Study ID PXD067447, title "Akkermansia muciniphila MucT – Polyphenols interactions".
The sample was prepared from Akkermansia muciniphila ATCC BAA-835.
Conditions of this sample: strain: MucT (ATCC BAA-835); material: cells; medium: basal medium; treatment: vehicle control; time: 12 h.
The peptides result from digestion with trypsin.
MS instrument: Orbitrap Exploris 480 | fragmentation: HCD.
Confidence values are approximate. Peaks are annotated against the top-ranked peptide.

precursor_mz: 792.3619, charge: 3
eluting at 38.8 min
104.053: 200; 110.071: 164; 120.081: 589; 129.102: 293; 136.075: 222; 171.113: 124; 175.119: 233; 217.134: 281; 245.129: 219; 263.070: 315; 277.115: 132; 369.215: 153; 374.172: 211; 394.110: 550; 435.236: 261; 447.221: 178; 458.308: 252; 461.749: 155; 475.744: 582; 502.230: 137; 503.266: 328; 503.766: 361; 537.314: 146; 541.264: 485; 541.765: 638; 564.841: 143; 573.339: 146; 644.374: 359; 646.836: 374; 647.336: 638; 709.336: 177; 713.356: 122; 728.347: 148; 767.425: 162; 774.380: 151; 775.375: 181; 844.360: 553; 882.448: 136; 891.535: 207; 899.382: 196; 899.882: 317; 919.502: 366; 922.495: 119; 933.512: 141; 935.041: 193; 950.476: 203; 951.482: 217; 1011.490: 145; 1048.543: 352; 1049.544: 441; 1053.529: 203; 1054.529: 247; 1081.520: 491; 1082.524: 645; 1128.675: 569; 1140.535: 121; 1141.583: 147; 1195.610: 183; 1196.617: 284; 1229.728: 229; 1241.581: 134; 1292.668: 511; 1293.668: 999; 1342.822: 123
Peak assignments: y1 +R = 175.12, y4 +FSK = 537.31, y6 +MV = 767.43, y7 +D = 882.45, y8 +E = 1011.49, y9 +E = 1140.54, y10 +T = 1241.58, y14 2+ = 844.36, b2 +LG = 171.11, b4 +FE = 447.22, y15-H2O 2+ = 899.38, y15-NH3 2+ = 899.88, imm(M) = 104.05, imm(F) = 120.08
Top hit: LGFELQPCDMTEEDMVFSKR
P(correct): 99%
Modifications: none
Molecular formula: C102H159N25O34S3
Monoisotopic mass: 2374.0643 Da
Precursor mass error: -0.2 ppm
Explained intensity: 18%
Source protein: Alpha-galactosidase (Amuc_0855, B2UQF3)
Protein's organism: Akkermansia muciniphila
Neutral mass: 2374.064 Da
Order not fixed by the main ion series: L1-G2, F3-E4, L5-Q6, P7-M10, M15-V16, F17-K19
Probable second peptide in the scan: HRDKGDLGAMPFEQFADLVAR/3 at m/z 791.73, with y4 = 458.31, y5 = 573.34, y6 = 644.37, b6 = 709.34, y8 = 919.50, b9 = 950.48, y9 = 1048.54, b10 = 1081.52, y10 = 1195.61, y11 = 1292.67